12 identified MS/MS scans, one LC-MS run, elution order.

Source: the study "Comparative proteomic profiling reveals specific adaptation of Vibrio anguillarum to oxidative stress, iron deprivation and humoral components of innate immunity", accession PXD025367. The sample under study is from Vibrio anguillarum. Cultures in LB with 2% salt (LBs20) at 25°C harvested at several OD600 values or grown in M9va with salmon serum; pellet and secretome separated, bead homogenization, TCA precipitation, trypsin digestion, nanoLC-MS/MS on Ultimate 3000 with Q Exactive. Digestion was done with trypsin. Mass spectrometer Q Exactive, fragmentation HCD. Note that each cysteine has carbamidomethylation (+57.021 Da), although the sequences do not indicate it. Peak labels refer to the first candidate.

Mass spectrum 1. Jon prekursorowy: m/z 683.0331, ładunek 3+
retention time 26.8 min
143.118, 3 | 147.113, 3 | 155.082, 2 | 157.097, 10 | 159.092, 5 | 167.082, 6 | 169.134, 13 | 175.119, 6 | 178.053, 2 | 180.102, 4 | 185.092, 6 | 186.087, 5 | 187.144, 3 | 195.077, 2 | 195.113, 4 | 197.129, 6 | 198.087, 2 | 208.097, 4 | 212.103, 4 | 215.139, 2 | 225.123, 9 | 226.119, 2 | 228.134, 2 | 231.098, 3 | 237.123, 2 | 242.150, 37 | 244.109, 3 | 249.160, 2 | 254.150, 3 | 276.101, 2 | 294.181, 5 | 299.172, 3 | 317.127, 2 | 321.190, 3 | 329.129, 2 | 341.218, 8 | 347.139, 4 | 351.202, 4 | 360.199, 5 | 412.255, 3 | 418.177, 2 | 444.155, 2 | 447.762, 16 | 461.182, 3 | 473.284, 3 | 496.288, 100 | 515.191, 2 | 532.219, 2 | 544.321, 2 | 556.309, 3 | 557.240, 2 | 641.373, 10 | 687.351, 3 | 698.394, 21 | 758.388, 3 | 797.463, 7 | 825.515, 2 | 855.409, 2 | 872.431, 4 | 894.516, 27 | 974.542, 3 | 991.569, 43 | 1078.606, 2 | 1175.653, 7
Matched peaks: y1 at 175.119, y3 at 360.199, y4 at 473.284, y5 at 544.321, y6 at 641.373, y6^2+ at 321.190, y7 at 698.394, y8 at 797.463, y9 at 894.516, y9^2+ at 447.762, y10 at 991.569, y10^2+ at 496.288, y11 at 1078.606, y12 at 1175.653, b2 at 242.150, b3 at 341.218, b4 at 412.255, b6 at 556.309, b7 at 687.351, b8 at 758.388, b9 at 872.431, y10-NH3 at 974.542, b2-NH3 at 225.123, b9-NH3 at 855.409, internal GP at 155.082, internal VG at 157.097, internal PS-H2O at 167.082, internal PV-CO at 169.134, internal PS at 185.092, internal AN at 186.087, internal PP at 195.113, internal PV at 197.129, internal NP at 212.103, internal GPA at 226.119, internal QV at 228.134, internal PVG at 254.150, internal SGM at 276.101, internal PPV at 294.181, internal QVA at 299.172, internal MAN at 317.127, internal ASGM at 347.139, internal PPVG at 351.202
Candidate: LQVASGMANPSPPVGPALGQR 99%
Elemental formula: C88H147N27O27S; Calculated mass: 2046.0680 Da; Neutral mass: 2046.077 Da

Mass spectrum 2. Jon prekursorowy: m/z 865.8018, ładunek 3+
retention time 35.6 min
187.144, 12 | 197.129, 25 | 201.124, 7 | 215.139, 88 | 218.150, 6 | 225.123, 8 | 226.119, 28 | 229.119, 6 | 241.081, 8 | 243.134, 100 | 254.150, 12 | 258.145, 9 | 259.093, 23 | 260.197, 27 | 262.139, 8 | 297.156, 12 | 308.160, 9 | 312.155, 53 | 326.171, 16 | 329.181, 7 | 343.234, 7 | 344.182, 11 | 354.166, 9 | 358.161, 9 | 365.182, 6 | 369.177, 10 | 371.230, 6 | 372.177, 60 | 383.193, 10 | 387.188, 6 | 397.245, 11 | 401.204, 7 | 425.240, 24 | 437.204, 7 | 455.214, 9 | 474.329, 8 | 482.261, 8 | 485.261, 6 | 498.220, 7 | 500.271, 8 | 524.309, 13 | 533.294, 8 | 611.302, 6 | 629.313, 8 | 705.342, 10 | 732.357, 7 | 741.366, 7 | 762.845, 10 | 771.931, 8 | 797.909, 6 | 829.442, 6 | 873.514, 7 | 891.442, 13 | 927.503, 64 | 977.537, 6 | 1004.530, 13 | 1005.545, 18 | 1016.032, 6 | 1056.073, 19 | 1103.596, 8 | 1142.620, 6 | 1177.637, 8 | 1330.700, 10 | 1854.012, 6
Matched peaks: y2 at 260.197, y3^2+ at 187.144, y4 at 474.329, y7 at 873.514, y10 at 1142.620, y12 at 1330.700, y14^2+ at 771.931, y15^2+ at 829.442, y17 at 1854.012, y17^2+ at 927.503, y19^2+ at 1005.545, y20^2+ at 1056.073, b2 at 243.134, b3 at 372.177, b4 at 485.261, b2-H2O at 225.123, b3-H2O at 354.166, a2 at 215.139, a3 at 344.182, internal VP at 197.129, internal DI-CO at 201.124, internal DI at 229.119, internal EE-H2O at 241.081, internal GVP at 254.150, internal TGV at 258.145, internal EE at 259.093, internal PVD at 312.155, internal LTGV at 371.230, internal ELTG at 401.204, internal PVDI at 425.240, internal PVDIV at 524.309
Candidate: IEELTGVPVDIVSTGPDRNETIIK 99%
Elemental formula: C113H191N29O40; Calculated mass: 2594.3803 Da; Neutral mass: 2594.384 Da

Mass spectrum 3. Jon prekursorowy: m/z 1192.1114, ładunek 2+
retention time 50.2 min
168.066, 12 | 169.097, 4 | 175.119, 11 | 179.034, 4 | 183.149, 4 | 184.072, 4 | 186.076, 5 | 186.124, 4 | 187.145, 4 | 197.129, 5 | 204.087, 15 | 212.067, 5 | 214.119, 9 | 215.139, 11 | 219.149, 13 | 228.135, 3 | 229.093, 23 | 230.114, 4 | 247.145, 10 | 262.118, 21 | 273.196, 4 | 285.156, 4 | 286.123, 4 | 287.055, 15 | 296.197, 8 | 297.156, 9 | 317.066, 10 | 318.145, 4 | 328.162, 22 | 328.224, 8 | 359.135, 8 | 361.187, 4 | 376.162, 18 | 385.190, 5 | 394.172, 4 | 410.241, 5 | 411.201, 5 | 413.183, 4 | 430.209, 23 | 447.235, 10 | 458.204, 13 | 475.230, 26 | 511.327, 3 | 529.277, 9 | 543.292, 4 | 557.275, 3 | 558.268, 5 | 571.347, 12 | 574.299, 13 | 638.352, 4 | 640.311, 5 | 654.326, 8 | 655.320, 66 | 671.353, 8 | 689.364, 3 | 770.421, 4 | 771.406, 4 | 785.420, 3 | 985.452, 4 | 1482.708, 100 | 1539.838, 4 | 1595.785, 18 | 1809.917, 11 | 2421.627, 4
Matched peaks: y1 at 175.119, y4 at 558.268, y5 at 655.320, y13 at 1482.708, y14 at 1595.785, y16 at 1809.917, b2 at 247.145, b3 at 361.187, b4 at 475.230, b5 at 574.299, b4-NH3 at 458.204, b5-NH3 at 557.275, b7-H2O at 770.421, b7-NH3 at 771.406, a2 at 219.149, a4 at 447.235, internal NV-CO at 186.124, internal TL-CO at 187.145, internal TL-H2O at 197.129, internal NV at 214.119, internal TL at 215.139, internal NN at 229.093, internal FN at 262.118, internal PGM at 286.123, internal PGY at 318.145, internal NNV at 328.162, internal TLL at 328.224, internal FNN at 376.162, internal PGMV at 385.190
Candidate: VFNNVTLLPGMVLSNEPGYYR 99%
Elemental formula: C109H167N27O31S; Calculated mass: 2382.2042 Da; Neutral mass: 2382.208 Da

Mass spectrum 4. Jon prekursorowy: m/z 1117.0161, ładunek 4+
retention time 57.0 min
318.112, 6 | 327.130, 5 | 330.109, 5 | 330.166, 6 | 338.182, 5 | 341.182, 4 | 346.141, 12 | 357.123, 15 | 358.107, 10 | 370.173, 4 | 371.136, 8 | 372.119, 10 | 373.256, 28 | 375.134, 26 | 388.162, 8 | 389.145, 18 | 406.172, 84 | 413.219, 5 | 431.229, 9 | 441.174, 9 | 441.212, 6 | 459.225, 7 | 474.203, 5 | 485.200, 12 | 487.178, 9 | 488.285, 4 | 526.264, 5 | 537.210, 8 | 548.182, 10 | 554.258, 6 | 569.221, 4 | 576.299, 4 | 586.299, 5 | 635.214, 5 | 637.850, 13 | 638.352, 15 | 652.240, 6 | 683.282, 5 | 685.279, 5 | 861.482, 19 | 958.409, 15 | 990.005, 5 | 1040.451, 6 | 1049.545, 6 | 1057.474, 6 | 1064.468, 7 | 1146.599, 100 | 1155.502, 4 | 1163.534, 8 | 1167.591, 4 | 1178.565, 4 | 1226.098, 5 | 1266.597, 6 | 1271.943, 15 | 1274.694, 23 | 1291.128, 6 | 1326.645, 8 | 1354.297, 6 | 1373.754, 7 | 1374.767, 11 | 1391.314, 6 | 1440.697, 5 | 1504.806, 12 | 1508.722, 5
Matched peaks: y3 at 373.256, y4 at 488.285, y7 at 861.482, y9 at 1049.545, y10 at 1146.599, y11 at 1274.694, y11^2+ at 637.850, y12 at 1373.754, y13 at 1504.806, y21^2+ at 1167.591, y27^2+ at 1508.722, y35^3+ at 1271.943, b3 at 406.172, b4 at 537.210, b5 at 652.240, b3-H2O at 388.162, b3-NH3 at 389.145, b5-NH3 at 635.214, internal AMD at 318.112, internal DMV at 346.141, internal PANS at 370.173, internal QMD at 375.134, internal MDIN at 474.203, internal PANSD at 485.200, y11^2+ iso1 at 638.352, y12 iso1 at 1374.767
Candidate: NYQMDPANSDEAIHEVAMDINEGADMVMVKPGMPYLDVVR 90%
Elemental formula: C190H298N50O64S5; Calculated mass: 4464.0205 Da; Neutral mass: 4464.035 Da

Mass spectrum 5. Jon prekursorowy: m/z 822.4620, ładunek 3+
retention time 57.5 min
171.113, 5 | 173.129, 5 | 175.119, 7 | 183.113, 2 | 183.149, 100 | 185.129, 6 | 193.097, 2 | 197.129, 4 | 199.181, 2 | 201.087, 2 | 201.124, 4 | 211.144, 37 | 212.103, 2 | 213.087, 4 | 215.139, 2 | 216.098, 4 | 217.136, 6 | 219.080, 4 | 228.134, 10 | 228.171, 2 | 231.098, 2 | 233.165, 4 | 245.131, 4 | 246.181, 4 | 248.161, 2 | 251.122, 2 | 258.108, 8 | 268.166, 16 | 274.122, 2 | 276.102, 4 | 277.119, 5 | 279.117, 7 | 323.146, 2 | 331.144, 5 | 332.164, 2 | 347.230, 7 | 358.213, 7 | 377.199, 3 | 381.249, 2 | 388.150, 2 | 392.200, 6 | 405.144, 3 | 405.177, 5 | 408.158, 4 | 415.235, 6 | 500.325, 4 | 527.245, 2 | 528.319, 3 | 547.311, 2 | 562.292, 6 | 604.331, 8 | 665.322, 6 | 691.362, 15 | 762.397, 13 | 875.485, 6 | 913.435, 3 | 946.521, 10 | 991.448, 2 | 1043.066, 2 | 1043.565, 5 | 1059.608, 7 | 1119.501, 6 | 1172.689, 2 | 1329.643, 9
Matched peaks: y2 at 246.181, y3 at 347.230, y5 at 547.311, y6 at 604.331, y7 at 691.362, y8 at 762.397, y9 at 875.485, y10 at 946.521, y11 at 1059.608, y12 at 1172.689, y20^2+ at 1043.066, b2 at 171.113, b3 at 268.166, b4 at 381.249, b5 at 528.319, y2-H2O at 228.171, a5 at 500.325, internal ASG at 216.098, internal GAE at 258.108, internal GHQ at 323.146, internal GIC at 331.144, internal PIF at 358.213, internal PIFG at 415.235
Candidate: GLPIFGICLGHQILALASGAETVK 99%
Elemental formula: C112H185N29O31S; Calculated mass: 2464.3512 Da; Neutral mass: 2464.364 Da

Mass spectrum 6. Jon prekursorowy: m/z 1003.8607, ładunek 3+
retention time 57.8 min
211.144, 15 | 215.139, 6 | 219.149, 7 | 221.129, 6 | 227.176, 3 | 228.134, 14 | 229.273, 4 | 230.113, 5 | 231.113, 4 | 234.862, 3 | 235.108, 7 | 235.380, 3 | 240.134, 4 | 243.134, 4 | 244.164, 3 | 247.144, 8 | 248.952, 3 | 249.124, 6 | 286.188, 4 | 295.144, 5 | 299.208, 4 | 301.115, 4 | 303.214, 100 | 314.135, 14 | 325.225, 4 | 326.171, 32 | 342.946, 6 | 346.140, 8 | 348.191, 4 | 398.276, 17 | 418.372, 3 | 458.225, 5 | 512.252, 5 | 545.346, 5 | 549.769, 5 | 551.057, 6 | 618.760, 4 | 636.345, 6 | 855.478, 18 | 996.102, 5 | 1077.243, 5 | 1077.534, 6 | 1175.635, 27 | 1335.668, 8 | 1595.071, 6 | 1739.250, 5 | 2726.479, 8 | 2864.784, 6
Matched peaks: y2 at 303.214, y5 at 636.345, y10 at 1175.635, y11 at 1335.668, b3 at 299.208, b4 at 398.276, b5 at 545.346, b7 at 855.478, y2-NH3 at 286.188, internal PL at 211.144, internal EL-CO at 215.139, internal VF-CO at 219.149, internal FT-CO at 221.129, internal LI at 227.176, internal FT-H2O at 231.113, internal EL at 243.134, internal VF at 247.144, internal FT at 249.124, internal FF at 295.144, internal PSE at 314.135, internal PLD at 326.171, internal TFV at 348.191
Candidate: KAVVFFYPLDFTFVCPSELIAFDKR 90%
Elemental formula: C146H213N31O36S; Calculated mass: 3008.5510 Da; Neutral mass: 3008.560 Da

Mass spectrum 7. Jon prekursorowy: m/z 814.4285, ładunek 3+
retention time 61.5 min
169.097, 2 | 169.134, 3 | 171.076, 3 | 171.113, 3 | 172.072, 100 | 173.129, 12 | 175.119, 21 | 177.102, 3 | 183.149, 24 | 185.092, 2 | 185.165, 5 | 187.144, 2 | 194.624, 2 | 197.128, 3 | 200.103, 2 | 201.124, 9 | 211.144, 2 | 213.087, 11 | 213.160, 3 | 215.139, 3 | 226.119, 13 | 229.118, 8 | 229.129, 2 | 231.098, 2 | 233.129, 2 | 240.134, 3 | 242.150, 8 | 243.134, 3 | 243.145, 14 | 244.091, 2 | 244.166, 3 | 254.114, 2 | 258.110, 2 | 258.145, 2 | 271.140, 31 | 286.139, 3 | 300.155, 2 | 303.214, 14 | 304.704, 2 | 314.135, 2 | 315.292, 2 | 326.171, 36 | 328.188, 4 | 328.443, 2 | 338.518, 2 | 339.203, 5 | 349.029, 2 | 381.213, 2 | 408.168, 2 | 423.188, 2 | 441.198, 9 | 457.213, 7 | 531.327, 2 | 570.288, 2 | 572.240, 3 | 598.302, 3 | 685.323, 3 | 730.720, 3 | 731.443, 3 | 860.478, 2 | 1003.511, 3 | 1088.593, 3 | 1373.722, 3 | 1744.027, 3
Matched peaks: y1 at 175.119, y2 at 303.214, y4 at 531.327, y6 at 731.443, y7 at 860.478, y9 at 1088.593, y12 at 1373.722, b2 at 172.072, b3 at 271.140, b3-NH3 at 254.114, a3 at 243.145, internal GI at 171.113, internal SL-CO at 173.129, internal PI-CO at 183.149, internal DP-CO at 185.092, internal VL-CO at 185.165, internal SL at 201.124, internal PI at 211.144, internal DP at 213.087, internal VL at 213.160, internal LE-CO at 215.139, internal LD at 229.118, internal EK-H2O at 240.134, internal LE at 243.134, internal EK at 258.145, internal IDG at 286.139, internal LDP at 326.171, internal VLD at 328.188, internal DPID at 441.198, internal PIDM at 457.213, internal PIDMID at 685.323
Candidate: GNVLDPIDMIDGIDLESLVEKR 90%
Elemental formula: C105H177N27O37S; Calculated mass: 2440.2519 Da; Neutral mass: 2440.264 Da

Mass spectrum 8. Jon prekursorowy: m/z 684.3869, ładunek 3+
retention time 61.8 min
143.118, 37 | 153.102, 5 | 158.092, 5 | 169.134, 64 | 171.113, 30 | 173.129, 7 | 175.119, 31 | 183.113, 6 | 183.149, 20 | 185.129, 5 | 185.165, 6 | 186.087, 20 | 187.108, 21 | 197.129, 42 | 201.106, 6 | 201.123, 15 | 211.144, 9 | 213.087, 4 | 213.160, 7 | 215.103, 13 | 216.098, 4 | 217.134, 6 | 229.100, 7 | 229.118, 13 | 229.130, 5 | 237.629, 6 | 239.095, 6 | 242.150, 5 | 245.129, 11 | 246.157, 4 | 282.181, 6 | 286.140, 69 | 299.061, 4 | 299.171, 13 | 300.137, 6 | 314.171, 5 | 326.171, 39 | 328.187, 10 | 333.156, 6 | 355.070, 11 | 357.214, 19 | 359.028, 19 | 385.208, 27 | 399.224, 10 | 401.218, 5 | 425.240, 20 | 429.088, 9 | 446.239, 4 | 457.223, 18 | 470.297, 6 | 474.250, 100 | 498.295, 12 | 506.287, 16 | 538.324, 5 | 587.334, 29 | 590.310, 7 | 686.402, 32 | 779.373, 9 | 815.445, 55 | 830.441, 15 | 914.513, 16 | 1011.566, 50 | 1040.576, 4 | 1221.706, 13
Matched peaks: y1 at 175.119, y2 at 246.157, y4 at 474.250, y4^2+ at 237.629, y5 at 587.334, y6 at 686.402, y7 at 815.445, y8 at 914.513, y9 at 1011.566, y9^2+ at 506.287, y11 at 1221.706, b2 at 171.113, b3 at 286.140, b4 at 385.208, b5 at 498.295, b8 at 830.441, b10 at 1040.576, y1-NH3 at 158.092, y2-NH3 at 229.130, y4-NH3 at 457.223, y4-NH3^2+ at 229.118, y7-H2O^2+ at 399.224, b2-H2O at 153.102, a2 at 143.118, a4 at 357.214, a5 at 470.297, internal PV-CO at 169.134, internal PL-CO at 183.149, internal VL-CO at 185.165, internal GQ at 186.087, internal VD-CO at 187.108, internal PV at 197.129, internal PM-CO at 201.106, internal PL at 211.144, internal VL at 213.160, internal VD at 215.103, internal FP-CO at 217.134, internal PM at 229.100, internal FP at 245.129, internal LGQ at 299.171, internal PMA at 300.137, internal VDV at 314.171, internal PVE at 326.171, internal DVL at 328.187, internal GQF at 333.156, internal PVEV at 425.240, internal LGQF at 446.239, internal PVEVI at 538.324
Candidate: AVDVLGQFPLPVEVIPMAR 99%
Elemental formula: C95H155N23O25S; Calculated mass: 2050.1285 Da; Neutral mass: 2050.139 Da

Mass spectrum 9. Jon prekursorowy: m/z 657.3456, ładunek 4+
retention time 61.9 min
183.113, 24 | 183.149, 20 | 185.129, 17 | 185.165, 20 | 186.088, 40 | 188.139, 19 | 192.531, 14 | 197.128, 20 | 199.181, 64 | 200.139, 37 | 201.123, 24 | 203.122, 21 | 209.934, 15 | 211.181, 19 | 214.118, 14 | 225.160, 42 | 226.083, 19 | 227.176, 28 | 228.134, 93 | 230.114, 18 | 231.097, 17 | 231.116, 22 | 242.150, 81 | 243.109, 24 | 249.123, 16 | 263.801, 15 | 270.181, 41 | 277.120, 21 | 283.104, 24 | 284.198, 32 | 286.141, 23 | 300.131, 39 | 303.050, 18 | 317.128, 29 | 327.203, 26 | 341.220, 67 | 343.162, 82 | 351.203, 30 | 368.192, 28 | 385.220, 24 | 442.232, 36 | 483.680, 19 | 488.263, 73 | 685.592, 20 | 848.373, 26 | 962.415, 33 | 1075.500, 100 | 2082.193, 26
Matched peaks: y3 at 351.203, y4 at 488.263, y7 at 848.373, y8 at 962.415, y9 at 1075.500, b3 at 286.141, b4 at 343.162, b5 at 442.232, internal GLA at 242.150, internal IGV at 270.181, internal IGL at 284.198, internal GQN at 300.131, internal MGQ at 317.128, internal GVIG at 327.203, internal NLI at 341.220
Candidate: GDIGVIGLAVMGQNLILNMNDHGFK 90%
Elemental formula: C115H188N32O34S2; Calculated mass: 2625.3407 Da; Neutral mass: 2625.353 Da

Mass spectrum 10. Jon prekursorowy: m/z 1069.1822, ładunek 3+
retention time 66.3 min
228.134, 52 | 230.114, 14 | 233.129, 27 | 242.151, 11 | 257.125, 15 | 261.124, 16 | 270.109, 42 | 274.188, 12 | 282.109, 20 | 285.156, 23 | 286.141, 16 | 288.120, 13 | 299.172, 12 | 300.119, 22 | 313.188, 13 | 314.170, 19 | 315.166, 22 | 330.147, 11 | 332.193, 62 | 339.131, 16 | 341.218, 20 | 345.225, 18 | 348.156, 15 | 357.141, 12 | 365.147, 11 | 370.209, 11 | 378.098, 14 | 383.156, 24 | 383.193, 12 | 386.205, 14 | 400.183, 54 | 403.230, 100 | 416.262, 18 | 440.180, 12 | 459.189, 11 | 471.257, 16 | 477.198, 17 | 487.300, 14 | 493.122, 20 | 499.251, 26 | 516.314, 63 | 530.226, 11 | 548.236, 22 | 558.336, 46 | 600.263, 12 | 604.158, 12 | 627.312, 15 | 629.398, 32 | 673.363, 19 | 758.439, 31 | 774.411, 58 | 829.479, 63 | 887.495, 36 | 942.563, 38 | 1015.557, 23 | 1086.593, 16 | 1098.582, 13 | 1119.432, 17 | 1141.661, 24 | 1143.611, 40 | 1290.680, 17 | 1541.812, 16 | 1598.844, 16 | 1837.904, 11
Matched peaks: y3 at 332.193, y4 at 403.230, y5 at 516.314, y6 at 629.398, y7 at 758.439, y8 at 829.479, y9 at 942.563, y11 at 1141.661, y15 at 1541.812, y16 at 1598.844, b3 at 285.156, b4 at 400.183, b5 at 499.251, b6 at 627.312, b10 at 1119.432, y3-NH3 at 315.166, y4-NH3 at 386.205, b4-NH3 at 383.156, a5 at 471.257, internal VQ at 228.134, internal QL at 242.151, internal ANA at 257.125, internal GPD at 270.109, internal PDS-H2O at 282.109, internal VAD at 286.141, internal IAN at 299.172, internal PDS at 300.119, internal AQL at 313.188, internal LAE at 314.170, internal GPDS at 357.141, internal IANA at 370.209, internal DDM[+15.9949] at 378.098, internal DLGP at 383.193, internal DDDM[+15.9949] at 493.122, internal PDSTAQ at 600.263
Candidate: NVADVQDDDM[+15.9949]IFDLGPDSTAQLAEIIANAK 99%
Elemental formula: C136H217N35O52S; Calculated mass: 3204.5133 Da; Neutral mass: 3204.525 Da

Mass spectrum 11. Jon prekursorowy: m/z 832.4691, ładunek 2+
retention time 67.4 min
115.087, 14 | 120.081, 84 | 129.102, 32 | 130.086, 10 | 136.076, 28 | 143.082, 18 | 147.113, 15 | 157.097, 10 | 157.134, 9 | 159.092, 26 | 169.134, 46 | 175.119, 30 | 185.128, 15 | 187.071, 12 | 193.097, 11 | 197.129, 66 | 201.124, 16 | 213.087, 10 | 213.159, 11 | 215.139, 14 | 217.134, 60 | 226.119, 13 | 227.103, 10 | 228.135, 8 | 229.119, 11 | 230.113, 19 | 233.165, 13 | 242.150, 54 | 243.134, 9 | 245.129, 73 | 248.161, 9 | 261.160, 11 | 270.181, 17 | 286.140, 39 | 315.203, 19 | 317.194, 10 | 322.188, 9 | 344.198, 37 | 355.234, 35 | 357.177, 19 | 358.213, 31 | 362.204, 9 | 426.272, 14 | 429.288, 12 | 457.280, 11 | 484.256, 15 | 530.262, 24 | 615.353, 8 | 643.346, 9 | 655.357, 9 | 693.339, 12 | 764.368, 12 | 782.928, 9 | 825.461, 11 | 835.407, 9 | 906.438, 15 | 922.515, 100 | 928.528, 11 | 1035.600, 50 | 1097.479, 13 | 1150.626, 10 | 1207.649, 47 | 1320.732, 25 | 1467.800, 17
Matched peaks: y1 at 175.119, y2 at 322.188, y5 at 655.357, y7 at 825.461, y8 at 922.515, y9 at 1035.600, y10 at 1150.626, y11 at 1207.649, y12 at 1320.732, y13 at 1467.800, y14^2+ at 782.928, b2 at 197.129, b3 at 344.198, b4 at 457.280, a2 at 169.134, a4 at 429.288, internal DL-CO at 201.124, internal PF-CO at 217.134, internal GLG at 228.135, internal DL at 229.119, internal FL-CO at 233.165, internal PF at 245.129, internal FL at 261.160, internal LGD at 286.140, internal PFL at 358.213, internal PFLGD at 530.262, internal PFLGDL at 643.346, F immonium at 120.081, Y immonium at 136.076
Candidate: VPFLGDLPGLGYLFR 99%
Elemental formula: C82H122N18O19; Calculated mass: 1662.9134 Da; Neutral mass: 1662.924 Da

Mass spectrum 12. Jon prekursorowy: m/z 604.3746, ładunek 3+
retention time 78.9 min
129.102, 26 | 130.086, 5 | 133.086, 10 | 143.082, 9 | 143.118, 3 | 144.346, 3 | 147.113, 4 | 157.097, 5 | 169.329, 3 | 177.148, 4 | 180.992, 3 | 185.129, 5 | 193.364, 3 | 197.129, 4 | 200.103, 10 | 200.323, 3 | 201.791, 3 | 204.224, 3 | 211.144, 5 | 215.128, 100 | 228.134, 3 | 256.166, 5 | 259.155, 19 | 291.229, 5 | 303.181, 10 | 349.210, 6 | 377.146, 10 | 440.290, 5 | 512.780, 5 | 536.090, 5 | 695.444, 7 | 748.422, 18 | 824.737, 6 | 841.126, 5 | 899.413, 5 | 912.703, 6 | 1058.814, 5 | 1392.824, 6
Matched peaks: y1 at 147.113, y3 at 349.210, y8 at 748.422, b2 at 143.082, b3 at 200.103, b8 at 695.444, y1-H2O at 129.102, y1-NH3 at 130.086
Candidate: AAGVVALIIAALGVAATTTK 90%
Elemental formula: C82H147N21O24; Calculated mass: 1810.0928 Da; Neutral mass: 1810.102 Da